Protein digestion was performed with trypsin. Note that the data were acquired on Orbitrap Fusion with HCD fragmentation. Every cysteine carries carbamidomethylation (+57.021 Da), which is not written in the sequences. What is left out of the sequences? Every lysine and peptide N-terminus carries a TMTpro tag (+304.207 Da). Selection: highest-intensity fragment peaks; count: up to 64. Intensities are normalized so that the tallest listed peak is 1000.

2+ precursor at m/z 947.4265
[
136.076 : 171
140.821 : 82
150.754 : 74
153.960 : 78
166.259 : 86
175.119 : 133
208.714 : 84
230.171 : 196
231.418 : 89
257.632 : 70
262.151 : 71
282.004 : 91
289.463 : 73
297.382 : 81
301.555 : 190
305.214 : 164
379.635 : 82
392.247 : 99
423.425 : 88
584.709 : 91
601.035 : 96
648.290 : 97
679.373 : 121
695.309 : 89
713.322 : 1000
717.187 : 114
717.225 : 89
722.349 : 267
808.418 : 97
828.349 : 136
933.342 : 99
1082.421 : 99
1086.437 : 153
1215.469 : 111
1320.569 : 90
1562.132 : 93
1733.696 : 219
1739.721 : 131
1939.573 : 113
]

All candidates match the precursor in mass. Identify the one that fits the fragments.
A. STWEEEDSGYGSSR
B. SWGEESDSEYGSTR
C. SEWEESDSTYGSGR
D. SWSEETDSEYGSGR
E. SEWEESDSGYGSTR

Final answer: A, STWEEEDSGYGSSR.

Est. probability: 0.99
Annotation:
ion	m/z
imm(Y)	136.08
y1	175.12
y2	262.15
whole tag	305.21
b1	392.25
b3	679.37
y7-18	695.31
y7	713.32
b4	808.42
y8	828.35
y10	1086.44
y11	1215.47